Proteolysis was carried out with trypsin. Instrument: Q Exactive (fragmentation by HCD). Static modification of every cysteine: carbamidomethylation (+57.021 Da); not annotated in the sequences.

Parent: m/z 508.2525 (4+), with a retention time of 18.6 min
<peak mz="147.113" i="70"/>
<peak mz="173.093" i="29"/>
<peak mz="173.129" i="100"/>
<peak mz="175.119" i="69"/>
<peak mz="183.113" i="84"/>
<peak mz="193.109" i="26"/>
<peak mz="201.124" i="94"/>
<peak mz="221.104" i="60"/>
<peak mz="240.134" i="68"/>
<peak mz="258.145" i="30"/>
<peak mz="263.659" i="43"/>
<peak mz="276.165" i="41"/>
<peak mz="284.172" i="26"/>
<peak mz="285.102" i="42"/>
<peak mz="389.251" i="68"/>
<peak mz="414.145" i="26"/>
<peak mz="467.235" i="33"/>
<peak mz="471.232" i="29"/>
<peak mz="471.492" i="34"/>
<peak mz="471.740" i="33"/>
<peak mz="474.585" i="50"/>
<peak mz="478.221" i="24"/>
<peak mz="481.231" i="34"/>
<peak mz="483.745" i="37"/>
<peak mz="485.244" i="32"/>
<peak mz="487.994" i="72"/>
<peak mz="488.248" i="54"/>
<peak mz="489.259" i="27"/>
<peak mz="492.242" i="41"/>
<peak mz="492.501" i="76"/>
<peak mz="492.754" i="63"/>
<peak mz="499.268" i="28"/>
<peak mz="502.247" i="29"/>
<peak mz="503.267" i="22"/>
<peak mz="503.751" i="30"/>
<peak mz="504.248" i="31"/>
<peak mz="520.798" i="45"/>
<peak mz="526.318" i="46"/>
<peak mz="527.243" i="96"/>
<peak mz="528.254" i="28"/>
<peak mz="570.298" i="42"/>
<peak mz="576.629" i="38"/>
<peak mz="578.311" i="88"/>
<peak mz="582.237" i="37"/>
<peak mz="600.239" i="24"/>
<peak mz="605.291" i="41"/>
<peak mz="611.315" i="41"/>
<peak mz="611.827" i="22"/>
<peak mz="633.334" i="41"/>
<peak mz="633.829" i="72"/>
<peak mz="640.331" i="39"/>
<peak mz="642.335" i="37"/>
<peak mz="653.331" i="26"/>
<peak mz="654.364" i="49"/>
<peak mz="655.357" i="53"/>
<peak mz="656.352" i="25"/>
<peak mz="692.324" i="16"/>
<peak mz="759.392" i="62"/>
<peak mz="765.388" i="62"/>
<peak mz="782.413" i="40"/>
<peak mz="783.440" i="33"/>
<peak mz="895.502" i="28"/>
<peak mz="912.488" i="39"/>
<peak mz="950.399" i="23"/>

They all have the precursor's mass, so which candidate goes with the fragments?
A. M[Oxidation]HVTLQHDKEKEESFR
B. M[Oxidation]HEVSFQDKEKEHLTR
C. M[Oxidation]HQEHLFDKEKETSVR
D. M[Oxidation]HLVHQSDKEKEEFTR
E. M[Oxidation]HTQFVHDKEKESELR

Final answer: B, M[Oxidation]HEVSFQDKEKEHLTR. b and y ions matched: 2 for A, 15 for B, 2 for C, 3 for D and 2 for E.

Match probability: 99%
Interpreted peaks: y(1) = 175.12, b(2)-CH4SO = 221.10, y(4)(2+) = 263.66, y(2) = 276.17, b(2) = 285.10, y(3) = 389.25, b(3) = 414.15, y(15)(4+) = 471.49, y(15)(4+) iso1 = 471.74, prec-H2O(4+) = 503.75, y(8)(2+) = 520.80, y(4) = 526.32, y(9)(2+) = 578.31, b(5)-H2O = 582.24, b(5) = 600.24, y(10)-H2O(2+) = 633.33, y(10)-NH3(2+) = 633.83, y(10)(2+) = 642.34, y(5) = 655.36, y(12)(2+) = 759.39, y(6) = 783.44, y(7) = 912.49